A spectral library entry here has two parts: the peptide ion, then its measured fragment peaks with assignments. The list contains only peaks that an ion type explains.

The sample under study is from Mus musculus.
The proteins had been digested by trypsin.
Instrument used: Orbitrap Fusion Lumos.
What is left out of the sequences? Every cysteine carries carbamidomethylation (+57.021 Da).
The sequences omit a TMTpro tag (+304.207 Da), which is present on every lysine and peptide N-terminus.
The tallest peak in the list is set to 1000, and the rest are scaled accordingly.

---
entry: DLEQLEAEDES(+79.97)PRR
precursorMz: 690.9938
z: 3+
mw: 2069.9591
mz_array: [790.424,662.366,626.335,305.214,533.324,175.119,941.440,420.240,1553.750,903.507,1070.481,214.640,741.360,1032.548,870.403,1347.654,249.150,762.431,1311.623,634.371,1039.419]
intensity_array: [1000,978,940,871,685,583,568,467,442,258,203,198,147,134,134,133,131,104,98,93,68]
annotation: ["b4","b3","y5-H3PO4","cleaved tag","b2","y1","y8-H3PO4","b1","y13-H3PO4","b5","y9-H3PO4","y3++","y6-H3PO4","b6","y7-H3PO4","b9","y4-H3PO4++","a4","y11-H3PO4","a3","y8"]
Match probability: 99%